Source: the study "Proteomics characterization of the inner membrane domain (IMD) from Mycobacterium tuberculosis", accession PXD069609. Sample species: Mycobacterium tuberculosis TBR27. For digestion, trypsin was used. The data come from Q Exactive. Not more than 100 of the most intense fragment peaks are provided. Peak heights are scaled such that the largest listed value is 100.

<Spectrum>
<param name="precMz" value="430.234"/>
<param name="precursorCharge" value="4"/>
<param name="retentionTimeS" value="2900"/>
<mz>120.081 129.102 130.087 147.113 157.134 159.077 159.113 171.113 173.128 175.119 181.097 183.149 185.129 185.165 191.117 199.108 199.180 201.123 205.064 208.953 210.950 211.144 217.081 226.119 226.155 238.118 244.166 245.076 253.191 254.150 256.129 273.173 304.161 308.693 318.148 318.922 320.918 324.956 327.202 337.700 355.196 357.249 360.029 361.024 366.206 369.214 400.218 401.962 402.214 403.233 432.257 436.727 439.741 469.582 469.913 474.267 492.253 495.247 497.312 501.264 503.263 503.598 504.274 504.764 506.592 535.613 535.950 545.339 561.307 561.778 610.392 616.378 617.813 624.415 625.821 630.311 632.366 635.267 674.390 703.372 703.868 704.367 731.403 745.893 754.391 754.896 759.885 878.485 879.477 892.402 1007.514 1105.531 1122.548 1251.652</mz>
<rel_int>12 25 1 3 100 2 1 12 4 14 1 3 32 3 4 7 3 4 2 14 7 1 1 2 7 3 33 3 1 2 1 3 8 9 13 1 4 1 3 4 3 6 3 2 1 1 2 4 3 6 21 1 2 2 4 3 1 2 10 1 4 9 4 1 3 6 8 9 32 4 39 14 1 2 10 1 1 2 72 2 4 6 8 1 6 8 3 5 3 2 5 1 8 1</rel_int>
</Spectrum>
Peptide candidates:
1. LPTGVKDEFDALKER, 0.99
Mods: none
Chemical formula: C76H124N20O25
Monoisotopic mass: 1716.9046 Da
Matched intensity: 27%
Backbone bonds with an ion: 14 of 14
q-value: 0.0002
Protein match: Phosphoenolpyruvate carboxykinase [GTP] (pckG, P9WIH3)
Protein positions: 590-604
Taxon: Mycobacterium tuberculosis
Observed mass: 1716.907 Da
Fragment annotation:
432.26,y3
616.38,y5
175.12,y1
120.08,imm F
625.82,y10++
545.34,y4
308.69,y5++
304.16,y2
754.90,y13++ M+1
1122.55,y9
731.40,y6
535.95,y14+++ M+1
754.39,y13++
704.37,y12++ M+1
535.61,y14+++
1007.51,y8
401.96,y14++++
561.78,y9++
503.26,y13+++
469.91,y12+++ M+1
703.87,y12++
273.17,y4++
183.15,a2
238.12,internal-PTG-H2O
402.21,y14++++ M+1
355.20,internal-PTGV
469.58,y12+++
439.74,y7++
400.22,internal-GVKD
256.13,internal-PTG
366.21,y6++
211.14,b2
369.21,b4